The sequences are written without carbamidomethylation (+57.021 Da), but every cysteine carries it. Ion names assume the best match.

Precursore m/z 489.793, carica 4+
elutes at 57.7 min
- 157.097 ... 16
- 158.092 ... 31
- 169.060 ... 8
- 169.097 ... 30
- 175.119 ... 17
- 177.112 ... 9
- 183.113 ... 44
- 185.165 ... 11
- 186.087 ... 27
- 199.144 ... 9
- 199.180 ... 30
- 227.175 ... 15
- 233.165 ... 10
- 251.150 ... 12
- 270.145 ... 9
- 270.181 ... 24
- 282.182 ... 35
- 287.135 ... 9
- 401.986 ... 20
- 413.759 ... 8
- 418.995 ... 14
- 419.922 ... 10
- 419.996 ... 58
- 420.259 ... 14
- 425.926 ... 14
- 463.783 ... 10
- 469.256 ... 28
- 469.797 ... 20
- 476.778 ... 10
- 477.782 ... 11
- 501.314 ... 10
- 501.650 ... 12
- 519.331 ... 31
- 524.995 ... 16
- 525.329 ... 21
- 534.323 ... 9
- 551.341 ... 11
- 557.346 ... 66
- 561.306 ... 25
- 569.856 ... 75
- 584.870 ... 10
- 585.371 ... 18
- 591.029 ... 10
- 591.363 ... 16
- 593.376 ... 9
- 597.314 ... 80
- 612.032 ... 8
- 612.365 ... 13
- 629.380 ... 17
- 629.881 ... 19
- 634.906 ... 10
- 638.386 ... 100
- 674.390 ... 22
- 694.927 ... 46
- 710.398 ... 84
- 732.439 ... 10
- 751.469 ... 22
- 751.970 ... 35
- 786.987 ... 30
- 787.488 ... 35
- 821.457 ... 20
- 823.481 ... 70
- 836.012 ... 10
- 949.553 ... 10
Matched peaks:
* 158.092 = a2
* 169.060 = b2-NH3
* 175.119 = y1
* 186.087 = b2
* 270.145 = internal-ATP
* 282.182 = internal-PAL
* 287.135 = b3
* 420.259 = y7++
* 425.926 = y11+++
* 469.797 = y8++
* 501.314 = y13+++
* 501.650 = y13+++ isotope
* 519.331 = y9++
* 524.995 = y14+++
* 525.329 = y14+++ isotope
* 557.346 = y15+++
* 569.856 = y10++
* 591.029 = y16+++
* 591.363 = y16+++ isotope
* 629.380 = y11-H2O++
* 629.881 = y11-H2O++ isotope
* 638.386 = y11++
* 694.927 = y12++
* 751.469 = y13++
* 751.970 = y13++ isotope
* 786.987 = y14++
* 787.488 = y14++ isotope
First choice: NATPALLHTVVQALVRPR
ID confidence: 99%
Competing matches: none close
Mods: none
Elemental formula: C87H150N28O23
Intensity explained: 48%
Bonds covered: 11 of 17
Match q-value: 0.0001
Organism: Drosophila melanogaster
Measured neutral mass: 1955.143 Da
Residues the ladder does not order: N1-A2, Q12-P17

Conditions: Sample: Drosophila melanogaster. The peptides come from proteins digested with trypsin. Run on Orbitrap Eclipse, fragmented with HCD.